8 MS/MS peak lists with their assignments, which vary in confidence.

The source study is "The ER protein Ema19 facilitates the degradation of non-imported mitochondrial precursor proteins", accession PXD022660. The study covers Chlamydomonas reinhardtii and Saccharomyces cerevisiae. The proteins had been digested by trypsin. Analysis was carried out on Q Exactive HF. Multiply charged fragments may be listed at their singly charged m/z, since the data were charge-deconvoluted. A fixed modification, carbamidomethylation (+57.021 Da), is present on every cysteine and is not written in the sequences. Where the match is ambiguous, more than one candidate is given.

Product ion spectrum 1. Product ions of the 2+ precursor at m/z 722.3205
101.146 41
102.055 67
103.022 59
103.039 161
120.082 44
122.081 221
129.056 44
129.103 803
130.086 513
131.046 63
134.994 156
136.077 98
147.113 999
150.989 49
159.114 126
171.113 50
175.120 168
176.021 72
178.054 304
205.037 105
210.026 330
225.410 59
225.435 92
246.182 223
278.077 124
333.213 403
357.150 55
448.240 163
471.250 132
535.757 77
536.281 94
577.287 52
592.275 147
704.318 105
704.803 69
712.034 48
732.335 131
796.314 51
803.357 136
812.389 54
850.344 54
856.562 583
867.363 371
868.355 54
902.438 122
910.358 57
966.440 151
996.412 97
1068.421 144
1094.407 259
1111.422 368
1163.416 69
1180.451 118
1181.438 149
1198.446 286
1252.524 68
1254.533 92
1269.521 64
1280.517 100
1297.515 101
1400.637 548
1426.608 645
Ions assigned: y1 147.113 | y1-H2O 129.103 | y1-NH3 130.086 | y3 333.213 | b10 1111.422 | b11 1198.446 | y2 246.182 | y4 448.240 | b11-H2O 1180.451 | b12 1297.515 | b9 996.412 | immonium E 102.055
ID: M[+15.9949]TESPSSM[+15.9949]LDSVK (prob. 90%)
Chemical formula: C57H98N14O25S2
Intensity explained: 37%
Bond coverage: 4 of 12
Protein: Probable magnesium transporter (CHLRE_12g523100v5, A0A2K3D4A0)
Location: 452-464
Precursor neutral mass: 1442.626 Da
Stretches of unproven order: M1-L9

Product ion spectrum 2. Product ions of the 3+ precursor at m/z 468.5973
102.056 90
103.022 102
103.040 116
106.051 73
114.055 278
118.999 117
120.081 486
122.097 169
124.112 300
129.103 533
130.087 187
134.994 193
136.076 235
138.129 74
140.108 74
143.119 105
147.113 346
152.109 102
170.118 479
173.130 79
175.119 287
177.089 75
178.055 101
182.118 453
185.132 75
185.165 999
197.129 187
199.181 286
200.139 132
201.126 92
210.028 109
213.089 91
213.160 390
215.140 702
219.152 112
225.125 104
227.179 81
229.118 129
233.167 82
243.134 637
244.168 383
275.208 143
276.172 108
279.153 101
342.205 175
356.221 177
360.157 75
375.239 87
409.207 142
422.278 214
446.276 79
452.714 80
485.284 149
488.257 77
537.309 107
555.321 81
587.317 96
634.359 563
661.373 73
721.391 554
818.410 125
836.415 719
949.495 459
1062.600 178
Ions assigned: a2 185.165 | y7 836.415 | int. LE-CO 215.140 | int. LE 243.134 | y5 634.359 | y6 721.391 | y1-H2O 129.103 | immonium F 120.081 | y8 949.495 | b2 213.160 | y1 147.113 | y3 422.278 | y1-NH3 130.087 | y9 1062.600 | int. LEL 356.221 | b3 342.205 | y2 275.208 | int. LD 229.118 | y7-H2O 818.410 | int. FK 276.172 | y4 537.309 | int. LE-H2O 225.125 | y10-H2O++ 587.317 | int. LD-CO 201.126 | int. PD 213.089 | immonium E 102.056 | int. PDF 360.157
ID: VLELLDSPDFKK (prob. 99%)
Chemical formula: C65H106N14O20
Intensity explained: 60%
Bond coverage: 10 of 11
Protein: Small ribosomal subunit protein uS10m (RSM10, Q03201)
Location: 187-198
Precursor neutral mass: 1402.770 Da
Stretches of unproven order: V1-L2

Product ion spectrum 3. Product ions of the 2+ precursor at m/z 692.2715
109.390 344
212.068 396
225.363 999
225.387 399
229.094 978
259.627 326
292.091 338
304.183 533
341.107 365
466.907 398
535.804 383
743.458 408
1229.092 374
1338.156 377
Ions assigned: b2 229.094 | b2-NH3 212.068 | b3-NH3 341.107
ID: NNEGSSNM[+15.9949]NMNR (prob. 30%); alternatively NNEGSSNMNM[+15.9949]NR (prob. 30%)
The peaks do not settle the modification site.
Precursor neutral mass: 1382.528 Da

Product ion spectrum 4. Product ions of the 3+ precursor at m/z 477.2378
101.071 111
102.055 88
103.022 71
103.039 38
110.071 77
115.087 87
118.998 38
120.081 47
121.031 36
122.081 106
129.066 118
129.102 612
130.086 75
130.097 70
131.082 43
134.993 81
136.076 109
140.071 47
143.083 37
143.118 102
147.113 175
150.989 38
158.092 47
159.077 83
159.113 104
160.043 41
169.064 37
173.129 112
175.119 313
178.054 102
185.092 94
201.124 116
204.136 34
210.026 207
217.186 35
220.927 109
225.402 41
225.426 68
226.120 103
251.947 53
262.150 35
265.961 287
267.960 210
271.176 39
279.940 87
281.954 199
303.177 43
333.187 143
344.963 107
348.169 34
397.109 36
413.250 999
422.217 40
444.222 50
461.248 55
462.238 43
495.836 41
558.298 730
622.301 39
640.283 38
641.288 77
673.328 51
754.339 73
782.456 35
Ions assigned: y5 558.298 | y1 175.119 | y3 333.187 | a1 101.071 | immonium E 102.055 | b6-NH3 641.288 | y4 461.248 | y6 673.328 | y4-NH3 444.222 | y1-NH3 158.092
ID: QTGNKEVDPQSAR (prob. 90%)
Chemical formula: C57H96N20O23
Intensity explained: 23%
Bond coverage: 5 of 12
Protein: Protein SDS24 (SDS24, P38314)
Location: 507-519
Precursor neutral mass: 1428.692 Da
Stretches of unproven order: Q1-V7, S11-A12

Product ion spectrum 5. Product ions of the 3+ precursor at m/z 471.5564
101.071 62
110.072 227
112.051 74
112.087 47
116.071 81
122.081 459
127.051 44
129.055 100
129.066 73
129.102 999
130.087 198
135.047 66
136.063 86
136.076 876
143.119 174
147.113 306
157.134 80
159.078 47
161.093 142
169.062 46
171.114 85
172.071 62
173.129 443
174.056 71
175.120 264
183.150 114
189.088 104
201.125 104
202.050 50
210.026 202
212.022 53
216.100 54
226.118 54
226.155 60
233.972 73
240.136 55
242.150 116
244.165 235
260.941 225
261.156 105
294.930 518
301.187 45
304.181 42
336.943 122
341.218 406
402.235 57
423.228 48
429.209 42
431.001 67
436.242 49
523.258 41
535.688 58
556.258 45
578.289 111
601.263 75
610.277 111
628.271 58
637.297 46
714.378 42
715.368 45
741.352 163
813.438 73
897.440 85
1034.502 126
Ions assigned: y1-H2O 129.102 | immonium Y 136.076 | y1 147.113 | immonium H 110.072 | y1-NH3 130.087 | y9 1034.502 | y2 261.156 | y8 897.440 | immonium Q 101.071 | y5 628.271
ID: YSQHAVVDHDNK (prob. 90%)
Chemical formula: C60H89N19O21
Intensity explained: 33%
Bond coverage: 5 of 11
Protein: Nucleoporin NUP159 (NUP159, P40477)
Location: 979-990
Precursor neutral mass: 1411.647 Da
Stretches of unproven order: Y1-Q3, A5-V7, D8-D10

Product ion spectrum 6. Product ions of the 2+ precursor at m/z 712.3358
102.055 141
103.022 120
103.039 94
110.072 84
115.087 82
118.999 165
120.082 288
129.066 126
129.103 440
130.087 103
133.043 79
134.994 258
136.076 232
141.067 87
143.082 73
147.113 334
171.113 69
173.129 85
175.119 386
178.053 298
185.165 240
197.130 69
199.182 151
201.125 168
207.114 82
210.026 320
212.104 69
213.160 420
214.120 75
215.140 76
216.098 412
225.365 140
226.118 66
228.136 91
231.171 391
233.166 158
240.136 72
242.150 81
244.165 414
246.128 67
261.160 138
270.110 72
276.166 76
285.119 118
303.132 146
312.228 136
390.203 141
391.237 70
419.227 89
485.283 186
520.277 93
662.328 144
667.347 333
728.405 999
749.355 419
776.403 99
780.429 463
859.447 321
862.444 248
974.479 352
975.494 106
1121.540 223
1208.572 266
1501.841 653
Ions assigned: y6 728.405 | b2 216.098 | y1 175.119 | y8 974.479 | y7 859.447 | immonium F 120.082 | y10 1208.572 | y9 1121.540 | y4-H2O 485.283 | b3 303.132 | b3-H2O 285.119 | y2 276.166
ID: TNSFDMPQLNTR (prob. 99%)
Chemical formula: C59H94N18O21S
Intensity explained: 29%
Bond coverage: 7 of 11
Protein: Protein PAL1 (PAL1, Q05518)
Location: 47-58
Precursor neutral mass: 1422.657 Da
Stretches of unproven order: T1-N2, P7-N10

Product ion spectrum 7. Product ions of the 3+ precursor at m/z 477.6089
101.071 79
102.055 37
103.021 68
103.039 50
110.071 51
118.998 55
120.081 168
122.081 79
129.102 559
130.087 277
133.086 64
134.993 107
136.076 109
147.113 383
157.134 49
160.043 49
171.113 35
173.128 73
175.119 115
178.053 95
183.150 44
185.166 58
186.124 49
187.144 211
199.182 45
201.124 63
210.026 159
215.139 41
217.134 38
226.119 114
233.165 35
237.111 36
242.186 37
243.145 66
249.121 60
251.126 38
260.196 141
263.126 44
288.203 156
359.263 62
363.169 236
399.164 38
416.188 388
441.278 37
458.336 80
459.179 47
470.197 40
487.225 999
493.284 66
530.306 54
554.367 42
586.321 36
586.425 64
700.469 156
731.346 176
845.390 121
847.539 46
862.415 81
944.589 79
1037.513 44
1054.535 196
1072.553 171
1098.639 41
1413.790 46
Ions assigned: b4 487.225 | y1-H2O 129.102 | b7++ 416.188 | y1 147.113 | y1-NH3 130.087 | b9-H2O 1054.535 | b9 1072.553 | y2 260.196 | y8 944.589 | y3 359.263 | b4-NH3 470.197 | y2-H2O 242.186 | b10++ 586.321
ID: NTDRLCAIKVLK (prob. 90%)
Chemical formula: C61H111N19O18S
Intensity explained: 46%
Bond coverage: 5 of 11
Protein: Protein kinase C-like 1 (PKC1, P24583)
Location: 845-856
Precursor neutral mass: 1429.805 Da
Stretches of unproven order: N1-R4, L5-A7, I8-K9

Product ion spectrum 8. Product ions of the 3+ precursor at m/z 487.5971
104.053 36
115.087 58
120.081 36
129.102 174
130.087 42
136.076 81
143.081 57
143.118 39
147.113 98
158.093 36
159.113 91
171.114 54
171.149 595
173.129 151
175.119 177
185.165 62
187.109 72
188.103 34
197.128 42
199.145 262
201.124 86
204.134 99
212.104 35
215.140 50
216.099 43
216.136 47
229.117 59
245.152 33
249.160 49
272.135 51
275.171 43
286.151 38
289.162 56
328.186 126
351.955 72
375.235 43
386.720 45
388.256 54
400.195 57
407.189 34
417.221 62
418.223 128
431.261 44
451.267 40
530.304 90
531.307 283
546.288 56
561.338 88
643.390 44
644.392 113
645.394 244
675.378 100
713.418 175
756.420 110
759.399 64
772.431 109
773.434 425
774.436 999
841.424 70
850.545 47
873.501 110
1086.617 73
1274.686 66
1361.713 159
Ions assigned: y7 713.418 | y1-H2O 129.102 | y14 1361.713 | y2 204.134 | y1 147.113 | a2 159.113 | y11 1086.617 | b2 187.109 | y13 1274.686 | y4 388.256 | a3 216.136 | y3 275.171 | y1-NH3 130.087 | immonium M 104.053
ID: VSGMGTSKPLDLAGK (prob. 99%)
Chemical formula: C62H109N17O21S
Intensity explained: 18%
Bond coverage: 8 of 14
Protein: Nucleoporin NUP170 (NUP170, P38181)
Location: 92-106
Precursor neutral mass: 1459.769 Da
Stretches of unproven order: G3-M4, G5-K8, P9-D11